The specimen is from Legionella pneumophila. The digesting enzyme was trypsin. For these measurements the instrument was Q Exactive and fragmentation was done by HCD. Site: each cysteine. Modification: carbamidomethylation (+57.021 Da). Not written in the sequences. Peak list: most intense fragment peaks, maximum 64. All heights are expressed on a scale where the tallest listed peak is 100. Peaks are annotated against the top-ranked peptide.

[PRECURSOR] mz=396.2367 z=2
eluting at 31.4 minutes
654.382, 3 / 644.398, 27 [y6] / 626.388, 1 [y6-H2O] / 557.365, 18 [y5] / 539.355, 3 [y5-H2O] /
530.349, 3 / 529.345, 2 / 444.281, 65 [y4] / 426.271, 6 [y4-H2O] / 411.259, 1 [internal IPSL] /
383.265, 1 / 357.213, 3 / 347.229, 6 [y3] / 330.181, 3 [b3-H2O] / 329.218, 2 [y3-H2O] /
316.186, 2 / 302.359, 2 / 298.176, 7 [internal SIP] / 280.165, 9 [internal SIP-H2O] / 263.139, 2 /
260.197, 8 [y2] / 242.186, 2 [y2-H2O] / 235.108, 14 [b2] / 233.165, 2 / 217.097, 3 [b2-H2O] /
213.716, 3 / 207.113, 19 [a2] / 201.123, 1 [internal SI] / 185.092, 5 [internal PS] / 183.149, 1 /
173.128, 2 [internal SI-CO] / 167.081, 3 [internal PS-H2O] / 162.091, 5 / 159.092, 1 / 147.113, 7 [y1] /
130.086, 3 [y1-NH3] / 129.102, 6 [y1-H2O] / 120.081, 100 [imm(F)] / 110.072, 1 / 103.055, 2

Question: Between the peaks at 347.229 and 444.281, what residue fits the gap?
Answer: Difference 97.052, in line with proline (P) (residue mass 97.053).

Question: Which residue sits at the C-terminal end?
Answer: Lysine (K)

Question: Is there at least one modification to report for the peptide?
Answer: No modification to report.

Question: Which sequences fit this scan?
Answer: FSIPSLK
Conf.: high, 99%
Competing matches: none found

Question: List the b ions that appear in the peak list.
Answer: b2.

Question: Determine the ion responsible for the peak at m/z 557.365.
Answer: m/z 557.365, ion y5, the last 5 residues (IPSLK), charge 1+.

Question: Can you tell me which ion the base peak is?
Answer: m/z 120.081 is due to imm(F), that is, the immonium ion of phenylalanine.

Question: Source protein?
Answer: ATP binding protease component ClpA (cl, Q5ZXB4), residues 378 to 384.